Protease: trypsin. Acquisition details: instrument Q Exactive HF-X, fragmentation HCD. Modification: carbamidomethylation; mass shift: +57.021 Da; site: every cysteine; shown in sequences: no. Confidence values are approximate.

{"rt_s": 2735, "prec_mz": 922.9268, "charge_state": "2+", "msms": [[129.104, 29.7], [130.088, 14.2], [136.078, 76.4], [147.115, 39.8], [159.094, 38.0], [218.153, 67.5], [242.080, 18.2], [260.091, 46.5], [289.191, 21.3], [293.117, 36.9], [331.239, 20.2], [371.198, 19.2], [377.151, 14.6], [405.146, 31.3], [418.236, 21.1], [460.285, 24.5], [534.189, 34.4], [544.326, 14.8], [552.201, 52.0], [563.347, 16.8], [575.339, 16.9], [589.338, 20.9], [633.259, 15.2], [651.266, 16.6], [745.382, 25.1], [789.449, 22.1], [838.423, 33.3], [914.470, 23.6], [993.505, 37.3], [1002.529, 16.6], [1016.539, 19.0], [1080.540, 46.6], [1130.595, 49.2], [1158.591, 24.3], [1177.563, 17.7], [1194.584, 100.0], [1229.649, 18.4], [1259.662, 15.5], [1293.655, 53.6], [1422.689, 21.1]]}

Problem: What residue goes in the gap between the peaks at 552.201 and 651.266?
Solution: The gap comes to 99.065. The residue that fits is valine (V), residue mass 99.068.

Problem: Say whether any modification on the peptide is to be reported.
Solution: Modified: yes (oxidation on M10).

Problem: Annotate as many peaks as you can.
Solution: y11 (1194.584), Y immonium (136.078), y2 (218.153), y12 (1293.655), b5 (552.201), y10 (1080.540), b3 (260.091), y1 (147.115), y9 (993.505), internal-YE (293.117), b5-H2O (534.189), b4-H2O (405.146), y1-H2O (129.104), y4 (460.285), y7 (789.449), y13 (1422.689), y3 (331.239), y10-CH4SO (1016.539), y12-CH4SO (1229.649), b3-H2O (242.080), y11-NH3 (1177.563), b6 (651.266), b6-H2O (633.259), y1-NH3 (130.088)

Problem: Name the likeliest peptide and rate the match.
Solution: DGSYEVNSGM[+15.9949]SLEEIAK
Confidence: 99%
Probably mixed in: GLWTEEKENEVIEAAK [z=2] - y3 (289.191), y4 (418.236), y9 (1002.529), y11 (1259.662)